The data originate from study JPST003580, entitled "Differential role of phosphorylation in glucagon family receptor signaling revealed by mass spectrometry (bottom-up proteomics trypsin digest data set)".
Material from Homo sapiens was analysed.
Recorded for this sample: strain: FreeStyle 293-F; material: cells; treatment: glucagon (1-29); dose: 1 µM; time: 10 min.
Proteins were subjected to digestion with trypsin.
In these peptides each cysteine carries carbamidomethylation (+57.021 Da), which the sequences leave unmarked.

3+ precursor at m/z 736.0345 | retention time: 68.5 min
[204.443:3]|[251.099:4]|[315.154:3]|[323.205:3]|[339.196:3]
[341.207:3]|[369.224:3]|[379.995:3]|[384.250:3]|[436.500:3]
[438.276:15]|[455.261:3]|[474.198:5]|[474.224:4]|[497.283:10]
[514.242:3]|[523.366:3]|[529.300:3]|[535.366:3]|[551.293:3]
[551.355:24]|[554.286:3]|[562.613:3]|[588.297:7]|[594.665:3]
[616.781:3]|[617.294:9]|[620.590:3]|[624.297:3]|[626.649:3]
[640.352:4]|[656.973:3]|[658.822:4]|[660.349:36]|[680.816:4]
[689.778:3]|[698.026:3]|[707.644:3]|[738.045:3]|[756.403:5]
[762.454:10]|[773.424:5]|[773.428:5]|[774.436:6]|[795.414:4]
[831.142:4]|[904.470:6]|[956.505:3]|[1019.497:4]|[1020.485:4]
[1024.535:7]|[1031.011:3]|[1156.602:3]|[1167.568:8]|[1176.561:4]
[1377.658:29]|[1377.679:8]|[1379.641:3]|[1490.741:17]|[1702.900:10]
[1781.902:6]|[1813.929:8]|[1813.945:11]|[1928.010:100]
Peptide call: DYPQLVLPNFDMLYNHVK
Certainty: 99%
Theoretical neutral mass: 2205.0929 Da
Matched intensity: 59%
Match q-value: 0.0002
Protein match: Exportin-5 (XPO5, Q9HAV4)
Protein positions: 614-631
Species: Homo sapiens
Residues the ladder does not order: D1-Y2, P3-Q4, P8-F10, N15-K18
Fragment annotation:
497.283  y4
660.349  y5
773.428  y6
904.470  y7
1019.497  y8
1377.658  y11
1490.741  y12
795.414  y13^2
1702.900  y14
1928.010  y16
617.294  b5
756.403  y6-NH3
680.816  y11-NH3^2
1813.929  y15-NH3
251.099  a2
474.198  int. PNFD
514.242  int. YNHV
551.355  int. PQLVL